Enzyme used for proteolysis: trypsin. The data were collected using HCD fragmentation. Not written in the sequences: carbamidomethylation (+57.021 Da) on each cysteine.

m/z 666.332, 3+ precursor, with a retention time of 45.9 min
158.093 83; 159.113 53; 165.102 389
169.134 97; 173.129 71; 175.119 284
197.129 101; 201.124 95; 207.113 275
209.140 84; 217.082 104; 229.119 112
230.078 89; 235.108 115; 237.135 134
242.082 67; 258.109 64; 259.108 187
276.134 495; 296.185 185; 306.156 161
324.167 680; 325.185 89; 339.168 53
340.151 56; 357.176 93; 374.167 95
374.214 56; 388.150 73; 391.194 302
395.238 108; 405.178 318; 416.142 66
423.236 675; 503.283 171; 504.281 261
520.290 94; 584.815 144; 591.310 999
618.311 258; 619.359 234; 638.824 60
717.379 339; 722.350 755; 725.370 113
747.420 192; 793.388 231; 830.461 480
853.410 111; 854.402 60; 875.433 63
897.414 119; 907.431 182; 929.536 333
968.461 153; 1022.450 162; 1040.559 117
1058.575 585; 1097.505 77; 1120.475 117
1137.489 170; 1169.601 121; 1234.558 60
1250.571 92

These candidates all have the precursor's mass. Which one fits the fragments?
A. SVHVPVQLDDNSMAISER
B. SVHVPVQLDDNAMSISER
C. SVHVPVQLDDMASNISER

B

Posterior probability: 99%
Labelled peaks:
ion	m/z
y5	591.310
y6	722.350
b3	324.167
b4	423.236
y3	391.194
y1	175.119
y4	504.281
b6	619.359
y7	793.388
b7	747.420
y8	907.431
y10	1137.489
y9	1022.450
b3-18	306.156
internal-VH	237.135
internal-LD	229.119
a4	395.238
internal-SE	217.082
internal-VP	197.129
internal-VP-28	169.134
y3-17	374.167
internal-SI	201.124
b5	520.290
internal-QLD	357.176
y11	1250.571
internal-DN	230.078
internal-PVQ	325.185
internal-VH-28	209.140
y1-17	158.093
internal-SI-28	173.129
internal-DDNA	416.142
b7^2	374.214
a2	159.113